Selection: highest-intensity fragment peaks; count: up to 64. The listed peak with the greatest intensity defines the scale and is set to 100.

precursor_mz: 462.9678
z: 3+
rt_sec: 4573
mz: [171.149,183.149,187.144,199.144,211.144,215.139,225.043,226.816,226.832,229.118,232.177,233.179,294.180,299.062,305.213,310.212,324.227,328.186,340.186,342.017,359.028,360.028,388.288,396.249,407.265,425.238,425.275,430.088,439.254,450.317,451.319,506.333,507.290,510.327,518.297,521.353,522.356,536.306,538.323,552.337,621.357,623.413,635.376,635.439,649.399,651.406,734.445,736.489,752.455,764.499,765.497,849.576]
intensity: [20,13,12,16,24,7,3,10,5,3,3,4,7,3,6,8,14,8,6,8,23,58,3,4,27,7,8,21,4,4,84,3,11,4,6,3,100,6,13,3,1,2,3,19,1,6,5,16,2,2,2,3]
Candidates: {"VVEPLITLAK(+304.21)": "99%"}
Mods: a TMTpro tag on K10 | Calculated mass: 1385.8818 Da | Share of listed intensity explained: 64% | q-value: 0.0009 | Measured neutral mass: 1385.882 Da | Stretches of unproven order: none
Marked peaks:
| m/z | ion |
|---|---|
| 171.149 | a2 |
| 183.149 | int. PL-28 |
| 187.144 | int. IT-28 |
| 199.144 | b2 |
| 211.144 | int. PL |
| 215.139 | int. IT |
| 229.118 | int. VE |
| 305.213 | cleaved tag |
| 324.227 | int. PLI |
| 328.186 | b3 |
| 340.186 | int. EPL |
| 425.238 | b4 |
| 425.275 | int. PLIT |
| 439.254 | int. VEPL |
| 451.319 | y1 |
| 510.327 | a5 |
| 521.353 | y7-18^2 |
| 522.356 | y2 |
| 538.323 | b5 |
| 623.413 | a6 |
| 635.439 | y3 |
| 651.406 | b6 |
| 734.445 | b7-18 |
| 736.489 | y4 |
| 752.455 | b7 |
| 849.576 | y5 |

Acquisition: The protein sample was treated with trypsin for digestion. Recorded on Orbitrap Fusion Lumos.